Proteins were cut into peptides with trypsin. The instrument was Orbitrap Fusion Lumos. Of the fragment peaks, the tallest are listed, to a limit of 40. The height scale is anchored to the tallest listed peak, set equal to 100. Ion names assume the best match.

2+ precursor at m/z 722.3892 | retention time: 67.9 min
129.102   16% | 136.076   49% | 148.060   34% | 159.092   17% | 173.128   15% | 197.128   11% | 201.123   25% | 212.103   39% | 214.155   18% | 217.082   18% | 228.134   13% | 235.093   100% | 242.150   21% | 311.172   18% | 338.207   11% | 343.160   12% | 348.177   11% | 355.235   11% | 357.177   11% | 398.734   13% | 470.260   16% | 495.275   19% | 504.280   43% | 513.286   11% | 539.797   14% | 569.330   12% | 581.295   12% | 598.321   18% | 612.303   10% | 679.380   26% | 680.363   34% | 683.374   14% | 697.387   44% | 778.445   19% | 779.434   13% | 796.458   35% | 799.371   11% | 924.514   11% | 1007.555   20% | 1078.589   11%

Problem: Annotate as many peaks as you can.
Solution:
148.060: y1
173.128: int LS-CO
201.123: int LS
214.155: a2
217.082: y2-H2O
228.134: int QV
235.093: y2
242.150: b2
338.207: b3-NH3
343.160: int DQV
348.177: y3
355.235: b3
357.177: int IDQ
470.260: b4
581.295: b5-NH3
598.321: b5
679.380: b6-H2O
680.363: b6-NH3
697.387: b6
778.445: b7-H2O
779.434: b7-NH3
796.458: b7
924.514: b8
1007.555: b9-H2O
1078.589: b10-H2O

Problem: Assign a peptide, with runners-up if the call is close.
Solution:
* QLIDQVVQTALSE | near certain